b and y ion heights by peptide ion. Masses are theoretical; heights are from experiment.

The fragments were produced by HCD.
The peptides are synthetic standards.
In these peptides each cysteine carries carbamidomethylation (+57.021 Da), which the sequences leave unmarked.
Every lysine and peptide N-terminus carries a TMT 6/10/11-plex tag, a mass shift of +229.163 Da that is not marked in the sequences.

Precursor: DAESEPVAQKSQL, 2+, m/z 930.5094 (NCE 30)
260.160:10 y2
345.197:699 b1
347.193:10 y3
416.234:320 b2
545.277:719 b3
550.337:50 y8++
632.309:290 b4
704.450:260 y4
757.417:539 b10++
758.414:140 y12++
761.352:999 b5
800.933:290 b11++
832.509:190 y5
858.404:80 b6
864.962:420 b12++
903.546:280 y6
957.473:190 b7
1002.615:30 y7
1028.510:110 b8
1099.667:509 y8
1156.568:70 b9
1228.710:50 y9
1315.742:130 y10
1444.785:40 y11
1515.822:50 y12

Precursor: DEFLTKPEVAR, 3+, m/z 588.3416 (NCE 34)
175.119:629 y1
246.156:40 y2
345.197:120 b1
345.224:200 y3
464.793:60 y6++
474.240:200 b2
515.316:100 y7++
571.320:330 y5
571.858:110 y8++
596.853:999 b6++
621.308:210 b3
645.393:290 y9++
709.900:769 b8++
734.392:90 b4
759.434:290 b9++
794.953:430 b10++
835.440:30 b5
928.578:10 y6
1029.625:30 y7

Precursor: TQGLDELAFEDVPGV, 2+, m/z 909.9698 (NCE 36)
175.108:40 y2
272.160:999 y3
331.218:50 b1
371.229:10 y4
459.276:70 b2
516.298:50 b3
629.382:120 b4
744.409:260 b5
873.452:470 b6
986.536:270 b7
1057.573:350 b8
1204.641:60 b9
1333.684:40 b10
1448.711:290 b11
1547.779:30 b12

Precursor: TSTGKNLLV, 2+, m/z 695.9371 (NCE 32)
231.170:20 y2
331.218:110 b1
418.250:50 b2
467.292:60 b5++
519.298:30 b3
524.314:200 b6++
576.319:10 b4
580.856:639 b7++
637.398:999 b8++
815.555:10 y5
872.577:40 y6
933.577:10 b5
973.624:30 y7
1060.656:90 y8

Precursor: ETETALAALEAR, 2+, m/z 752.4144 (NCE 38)
175.119:509 y1
246.156:999 y2
359.213:440 b1
375.199:50 y3
460.260:150 b2
488.283:80 y4
559.320:80 y5
589.303:260 b3
630.357:120 y6
690.351:240 b4
761.388:709 b5
814.478:130 y8
874.472:420 b6
915.526:250 y9
945.509:390 b7
1016.546:410 b8
1044.568:150 y10
1129.630:100 b9
1145.616:350 y11
1258.673:120 b10

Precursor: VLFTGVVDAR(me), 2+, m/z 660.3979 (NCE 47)
189.135:320 y1
260.172:999 y2
329.239:380 b1
375.199:30 y3
442.323:220 b2
589.391:80 b3
630.357:20 y6
690.439:40 b4
731.405:10 y7
747.460:120 b5
846.529:30 b6
878.473:10 y8
991.557:20 y9

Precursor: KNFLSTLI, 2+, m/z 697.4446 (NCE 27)
245.186:40 y2
481.315:160 b4++
524.831:130 b5++
575.355:490 b6++
587.428:10 b1
631.897:999 b7++
961.624:20 b4
1048.656:10 b5
1149.703:10 b6

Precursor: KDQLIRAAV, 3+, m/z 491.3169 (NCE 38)
118.086:100 y1
189.123:70 y2
294.218:80 b1++
351.731:999 b2++
415.760:370 b3++
416.262:170 y4
472.302:539 b4++
528.845:290 b5++
529.346:240 y5
642.430:60 y6
770.488:350 y7
885.515:80 y8

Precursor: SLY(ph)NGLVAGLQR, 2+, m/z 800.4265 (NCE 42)
175.119:999 y1
303.178:230 y2
317.202:889 b1
416.262:120 y3
430.286:440 b2
473.283:280 y4
544.320:410 y5
643.389:230 y6
673.316:180 b3
756.473:110 y7
787.359:160 b4
813.494:260 y8
844.380:639 b5
927.537:150 y9
957.464:420 b6
1056.533:150 b7
1127.570:70 b8
1170.567:50 y10
1184.591:80 b9
1283.651:40 y11

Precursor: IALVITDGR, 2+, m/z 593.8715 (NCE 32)
175.119:50 y1
232.140:999 y2
343.254:190 b1
347.167:20 y3
414.291:110 b2
448.215:20 y4
527.375:180 b3
561.299:40 y5
626.444:250 b4
660.367:60 y6
739.528:150 b5
773.452:70 y7
840.576:50 b6
844.489:240 y8
955.603:589 b7
1012.624:40 b8

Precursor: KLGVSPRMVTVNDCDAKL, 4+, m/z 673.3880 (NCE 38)
132.102:110 y1
294.218:240 b1++
350.760:150 b2++
379.270:190 b3++
399.601:170 b7+++
418.231:20 y5++
428.805:160 b4++
443.281:50 b8+++
472.321:270 b5++
476.304:50 b9+++
489.360:759 y2
509.986:230 b10+++
543.009:120 b11+++
560.397:999 y3
581.023:270 b12+++
598.898:50 b7++
619.366:859 b13+++
672.709:50 b14+++
675.424:559 y4
711.052:380 b15+++
713.952:60 b9++
734.731:50 b16+++
764.476:250 b10++
814.010:130 b11++
835.455:390 y5
856.602:40 b4
871.032:150 b12++
874.455:40 y13++
928.545:250 b13++
950.481:130 y6
996.016:40 y16++
1052.558:60 y17++
1064.524:120 y7
1066.074:160 b15++
1101.592:50 b16++
1163.593:30 y8

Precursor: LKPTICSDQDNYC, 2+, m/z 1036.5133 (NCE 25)
179.048:40 y1
342.112:110 y2
343.254:70 b1
456.155:30 y3
586.367:40 b6++
687.397:330 b8++
699.240:70 y5
700.512:290 b2
751.426:180 b9++
808.940:669 b10++
865.961:689 b11++
898.613:30 b4
947.493:999 b12++
1011.697:120 b5
1061.330:60 y8
1372.514:70 y11
1373.786:50 b8

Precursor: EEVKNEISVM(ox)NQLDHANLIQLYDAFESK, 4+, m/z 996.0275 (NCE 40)
359.213:180 b1
376.276:569 y1
463.308:899 y2
472.794:190 b4++
488.255:210 b2
529.816:130 b5++
587.324:90 b3
592.350:649 y3
594.337:719 b6++
650.879:619 b7++
694.395:659 b8++
739.419:649 y4
743.930:589 b9++
747.724:270 b15+++
771.403:180 b16+++
783.408:40 y18+++
809.418:569 b17+++
810.456:999 y5
817.447:230 b10++
847.112:180 b18+++
874.469:190 b11++
925.483:629 y6
927.493:100 b20+++
938.498:230 b12++
939.502:110 y14++
944.582:60 b4
995.040:130 b13++
1052.553:490 b14++
1053.557:230 y16++
1081.564:50 b24+++
1088.546:719 y7
1156.601:80 b16++
1187.667:140 b6
1201.630:410 y8
1213.623:80 b17++
1300.751:140 b7
1329.689:300 y9
1442.773:130 y10
1486.852:70 b9

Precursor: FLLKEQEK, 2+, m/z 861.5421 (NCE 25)
376.276:999 y1
377.239:350 b1
490.323:310 b2
505.318:220 y2
603.407:400 b3
616.884:150 y6++
633.377:340 y3
673.426:310 y7++
673.908:460 b7++
762.419:300 y4
960.665:300 b4
1089.707:470 b5
1119.677:400 y5
1217.766:160 b6
1232.761:340 y6
1345.846:350 y7
1346.808:809 b7